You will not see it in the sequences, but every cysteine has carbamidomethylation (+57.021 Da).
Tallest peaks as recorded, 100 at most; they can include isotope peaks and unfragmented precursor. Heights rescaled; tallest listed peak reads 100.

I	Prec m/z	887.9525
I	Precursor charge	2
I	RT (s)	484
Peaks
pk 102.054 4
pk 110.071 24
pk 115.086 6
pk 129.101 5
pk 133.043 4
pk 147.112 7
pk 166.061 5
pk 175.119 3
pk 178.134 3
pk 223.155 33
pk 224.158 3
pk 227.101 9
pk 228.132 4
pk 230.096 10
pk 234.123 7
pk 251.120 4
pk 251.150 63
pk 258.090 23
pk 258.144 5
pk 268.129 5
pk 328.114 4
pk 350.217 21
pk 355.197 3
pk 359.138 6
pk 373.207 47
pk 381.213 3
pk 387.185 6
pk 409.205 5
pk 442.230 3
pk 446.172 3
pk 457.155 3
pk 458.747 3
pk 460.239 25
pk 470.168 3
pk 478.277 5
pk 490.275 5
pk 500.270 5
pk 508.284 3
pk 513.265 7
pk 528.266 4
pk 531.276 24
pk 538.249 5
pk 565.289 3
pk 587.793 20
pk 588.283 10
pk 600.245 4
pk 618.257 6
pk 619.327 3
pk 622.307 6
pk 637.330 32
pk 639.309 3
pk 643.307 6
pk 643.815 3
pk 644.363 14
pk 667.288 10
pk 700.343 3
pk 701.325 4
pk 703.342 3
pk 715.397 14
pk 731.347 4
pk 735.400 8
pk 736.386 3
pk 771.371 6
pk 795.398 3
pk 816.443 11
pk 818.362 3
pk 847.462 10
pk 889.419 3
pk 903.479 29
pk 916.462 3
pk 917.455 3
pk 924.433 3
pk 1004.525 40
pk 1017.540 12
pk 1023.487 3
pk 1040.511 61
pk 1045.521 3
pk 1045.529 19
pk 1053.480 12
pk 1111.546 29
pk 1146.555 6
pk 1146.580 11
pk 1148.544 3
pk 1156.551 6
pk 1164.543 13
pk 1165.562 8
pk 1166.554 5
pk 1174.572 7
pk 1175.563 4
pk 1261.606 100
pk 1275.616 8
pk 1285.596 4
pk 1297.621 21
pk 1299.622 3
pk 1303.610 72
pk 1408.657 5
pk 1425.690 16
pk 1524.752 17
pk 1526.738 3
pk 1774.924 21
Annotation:
m/z 102.054: E immonium
m/z 110.071: H immonium
m/z 175.119: y1
m/z 223.155: a2
m/z 224.158: a2 13C
m/z 251.150: b2
m/z 350.217: b3
m/z 478.277: b4
m/z 643.307: y7
m/z 700.343: y8
m/z 735.400: b6
m/z 771.371: y9
m/z 916.462: b8-NH3
m/z 1004.525: b9
m/z 1023.487: y12-NH3
m/z 1040.511: y12
m/z 1111.546: y13
m/z 1297.621: y14
m/z 1408.657: y15-NH3
m/z 1425.690: y15
m/z 1524.752: y16
Possible identities:
  LHVQWAPTAAGPGGGAER | confident
Modified residues: none | Calculated mass: 1773.8911 Da | Precursor error: -0.3 ppm | Intensity explained: 32% | Cleavages seen: 9 of 17 | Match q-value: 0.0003 | Stretches of unproven order: L1-H2, P7-A9, P12-E17

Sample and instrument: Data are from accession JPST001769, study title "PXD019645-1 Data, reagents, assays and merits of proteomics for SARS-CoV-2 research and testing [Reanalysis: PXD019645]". The proteins underwent trypsin digestion. Acquisition was done on Orbitrap Fusion Lumos.